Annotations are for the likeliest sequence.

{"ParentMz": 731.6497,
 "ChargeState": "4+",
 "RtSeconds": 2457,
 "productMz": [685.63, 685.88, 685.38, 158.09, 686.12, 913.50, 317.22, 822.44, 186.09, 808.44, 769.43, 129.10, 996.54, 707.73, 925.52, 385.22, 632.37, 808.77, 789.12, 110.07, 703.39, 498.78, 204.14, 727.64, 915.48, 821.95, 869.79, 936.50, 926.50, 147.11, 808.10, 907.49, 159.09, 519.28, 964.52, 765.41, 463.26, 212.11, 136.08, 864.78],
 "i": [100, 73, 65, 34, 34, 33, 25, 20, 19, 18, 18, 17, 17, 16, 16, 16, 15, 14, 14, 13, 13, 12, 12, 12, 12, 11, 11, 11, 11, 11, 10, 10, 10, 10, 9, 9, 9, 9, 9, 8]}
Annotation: 147.11 = y1, 204.14 = y2, 317.22 = y3, 519.28 = y5, 632.37 = y6, 769.43 = y7, 385.22 = y7(2+), 925.52 = y9, 463.26 = y9(2+), 996.54 = y10, 498.78 = y10(2+), 913.50 = y25(3+), 685.38 = y25(4+), 186.09 = b2, 821.95 = b15(2+), 964.52 = b17(2+), 869.79 = b24(3+), 907.49 = b25(3+), 926.50 = b26(3+), 129.10 = y1-18, 158.09 = a2, 212.11 = int. PN, 110.07 = imm(H), 136.08 = imm(Y), 159.09 = imm(W), 685.63 = y25(4+) 13C, 685.88 = y25(4+) 13C2, 686.12 = y25(4+) 13C3
First choice: NAPNYKDFGVRPLIGWVAGVHLSDLGK
Match confidence: 90%
Formula: C135H207N37O36; Error: +6.6 ppm; Neutral mass: 2922.570 Da; Specificity: one end was not made by the enzyme

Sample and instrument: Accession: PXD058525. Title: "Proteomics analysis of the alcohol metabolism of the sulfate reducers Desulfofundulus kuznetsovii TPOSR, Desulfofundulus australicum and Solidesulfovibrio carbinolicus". The sample: material: cells; genotype: wild type; treatment: electron donor: methanol; dose: 20 mM; medium: sulfate basal medium with cobalt and vitamin B12; time: mid-exponential phase. Protease used: trypsin. The measurements used Orbitrap Exploris 480 as the mass spectrometer and HCD for fragmentation.